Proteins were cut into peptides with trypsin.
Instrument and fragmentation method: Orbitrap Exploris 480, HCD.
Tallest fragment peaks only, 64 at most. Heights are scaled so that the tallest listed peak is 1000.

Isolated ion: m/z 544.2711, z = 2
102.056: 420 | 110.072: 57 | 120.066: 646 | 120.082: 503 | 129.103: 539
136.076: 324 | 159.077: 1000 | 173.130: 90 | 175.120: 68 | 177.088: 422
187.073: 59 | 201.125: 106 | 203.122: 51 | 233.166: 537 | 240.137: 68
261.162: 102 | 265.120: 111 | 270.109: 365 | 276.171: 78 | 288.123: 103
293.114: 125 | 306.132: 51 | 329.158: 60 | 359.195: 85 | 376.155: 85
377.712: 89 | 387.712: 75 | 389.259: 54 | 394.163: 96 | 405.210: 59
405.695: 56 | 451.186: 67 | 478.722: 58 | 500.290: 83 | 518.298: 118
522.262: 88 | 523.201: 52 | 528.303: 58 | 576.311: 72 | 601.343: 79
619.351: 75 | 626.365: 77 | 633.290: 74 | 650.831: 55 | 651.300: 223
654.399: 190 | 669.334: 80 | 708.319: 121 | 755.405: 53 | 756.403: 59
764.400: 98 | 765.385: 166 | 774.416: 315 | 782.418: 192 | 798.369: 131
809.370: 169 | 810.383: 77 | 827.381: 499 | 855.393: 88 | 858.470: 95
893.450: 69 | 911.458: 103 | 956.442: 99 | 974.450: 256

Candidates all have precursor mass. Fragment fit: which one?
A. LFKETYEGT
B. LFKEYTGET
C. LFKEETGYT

Best fit: A
The counts of b and y ions that match are 11 for A, 8 for B and 6 for C.

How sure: 99%
Peak labels:
- 102.06: y1-H2O
- 120.07: y1
- 120.08: F immonium
- 136.08: Y immonium
- 159.08: y2-H2O
- 177.09: y2
- 187.07: internal EG
- 233.17: a2
- 261.16: b2
- 265.12: internal TY
- 276.17: internal FK
- 288.12: y3-H2O
- 293.11: internal YE
- 306.13: y3
- 359.20: internal KET
- 376.16: internal ETY-H2O
- 389.26: b3
- 394.16: internal ETY
- 451.19: y4-H2O
- 478.72: y8-H2O++
- 500.29: b4-H2O
- 518.30: b4
- 522.26: internal KETY
- 601.34: b5-H2O
- 619.35: b5
- 764.40: b6-H2O
- 765.39: b6-NH3
- 782.42: b6
- 809.37: y7-H2O
- 827.38: y7
- 893.45: b7-H2O
- 911.46: b7
- 956.44: y8-H2O
- 974.45: y8